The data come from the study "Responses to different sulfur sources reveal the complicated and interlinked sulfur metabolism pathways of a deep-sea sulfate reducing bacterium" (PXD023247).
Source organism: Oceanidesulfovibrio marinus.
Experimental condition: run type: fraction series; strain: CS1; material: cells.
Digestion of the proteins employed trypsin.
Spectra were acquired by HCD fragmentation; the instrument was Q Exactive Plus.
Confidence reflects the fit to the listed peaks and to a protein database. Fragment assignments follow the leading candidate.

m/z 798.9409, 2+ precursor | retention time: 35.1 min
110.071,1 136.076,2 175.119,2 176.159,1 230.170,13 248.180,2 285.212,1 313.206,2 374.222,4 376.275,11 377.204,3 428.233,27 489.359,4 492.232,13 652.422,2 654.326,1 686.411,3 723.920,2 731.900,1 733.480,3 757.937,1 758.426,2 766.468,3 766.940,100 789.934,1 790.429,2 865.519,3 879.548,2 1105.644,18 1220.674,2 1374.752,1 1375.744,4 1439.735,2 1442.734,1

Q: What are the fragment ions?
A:
mz,ion
376.275,y1
489.359,y2
652.422,y3
766.468,y4
879.548,y5
1105.644,y7
1220.674,y8
377.204,b1
492.232,b2
428.233,b2-CH4SO
654.326,b4-CH4SO
766.940,precursor-CH4SO++
789.934,precursor-H2O++
790.429,precursor-NH3++
136.076,Imm-Y
230.170,tag ion

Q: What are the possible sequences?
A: [TMT6plex]-M[Oxidation]DPELNYLK[TMT6plex], probability 0.99

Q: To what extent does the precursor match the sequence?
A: theoretical_mz=798.9390; error=+2.4 ppm.

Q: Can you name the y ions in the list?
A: y1, y2, y3, y4, y5, y7 and y8.

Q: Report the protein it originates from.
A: Tetratricopeptide repeat protein (E8L03_04855, A0ABX6NCG9), residues 183 to 191 (other genes whose proteins hold it: 1).

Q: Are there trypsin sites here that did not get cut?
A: No site was missed.